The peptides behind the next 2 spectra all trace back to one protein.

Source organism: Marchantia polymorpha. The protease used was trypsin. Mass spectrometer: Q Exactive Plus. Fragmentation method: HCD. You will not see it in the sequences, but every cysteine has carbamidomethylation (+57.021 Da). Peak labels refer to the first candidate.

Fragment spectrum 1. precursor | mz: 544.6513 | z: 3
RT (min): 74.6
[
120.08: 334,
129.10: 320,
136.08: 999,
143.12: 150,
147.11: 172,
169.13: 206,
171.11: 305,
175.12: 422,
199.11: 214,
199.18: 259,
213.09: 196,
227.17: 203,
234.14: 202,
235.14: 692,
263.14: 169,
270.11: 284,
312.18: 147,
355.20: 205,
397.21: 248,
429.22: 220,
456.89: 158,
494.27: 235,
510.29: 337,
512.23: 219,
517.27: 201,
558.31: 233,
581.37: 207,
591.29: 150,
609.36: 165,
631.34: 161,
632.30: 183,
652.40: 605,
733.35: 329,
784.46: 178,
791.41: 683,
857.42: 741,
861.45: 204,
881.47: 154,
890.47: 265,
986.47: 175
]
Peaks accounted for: y1+ at 147.11 | y2+ at 234.14 | y3+ at 397.21 | y3++ at 199.11 | y4+ at 510.29 | y5+ at 609.36 | y8+ at 881.47 | b5+ at 581.37 | b6+ at 652.40 | y1-H2O+ at 129.10 | imm. Y at 136.08
Top hit: KPLELAVGNTVLYSK
Estimated confidence: firm

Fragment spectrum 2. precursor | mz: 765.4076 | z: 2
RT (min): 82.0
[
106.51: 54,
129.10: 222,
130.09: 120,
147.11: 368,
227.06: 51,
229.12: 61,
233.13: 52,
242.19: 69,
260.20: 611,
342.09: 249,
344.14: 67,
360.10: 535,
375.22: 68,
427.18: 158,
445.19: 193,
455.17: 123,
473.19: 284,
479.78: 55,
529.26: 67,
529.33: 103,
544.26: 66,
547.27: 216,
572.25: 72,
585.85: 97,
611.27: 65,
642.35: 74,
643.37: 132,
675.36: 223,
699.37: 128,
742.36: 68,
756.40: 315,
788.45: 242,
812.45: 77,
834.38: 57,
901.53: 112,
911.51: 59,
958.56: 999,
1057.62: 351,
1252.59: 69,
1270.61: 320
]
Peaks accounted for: y1+ at 147.11 | y2+ at 260.20 | y3+ at 375.22 | y5+ at 547.27 | y6+ at 675.36 | y7+ at 788.45 | y8+ at 901.53 | y9+ at 958.56 | y9++ at 479.78 | y10+ at 1057.62 | y11++ at 585.85 | y12++ at 643.37 | b3+ at 360.10 | b4+ at 473.19 | b5+ at 572.25 | b7+ at 742.36 | b12+ at 1270.61 | y1-H2O+ at 129.10 | y1-NH3+ at 130.09 | y2-H2O+ at 242.19 | y5-H2O+ at 529.26 | b2-H2O+ at 227.06 | b3-H2O+ at 342.09 | b4-H2O+ at 455.17 | b6-H2O+ at 611.27 | a4+ at 445.19 | a5+ at 544.26 | p-H2O++ at 756.40 | int(DL) at 229.12 | int(DDL) at 344.14
Top hit: EDDLVGLLKGDDIK
Estimated confidence: firm

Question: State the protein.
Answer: 20 kDa chaperonin, chloroplastic (AXG93_1040s1240, A0A176VF36).

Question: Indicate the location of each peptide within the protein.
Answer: EDDLVGLLKGDDIK (145-158), KPLELAVGNTVLYSK (212-226).

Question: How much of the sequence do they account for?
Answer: Together they cover 29 out of 253 residues (11%).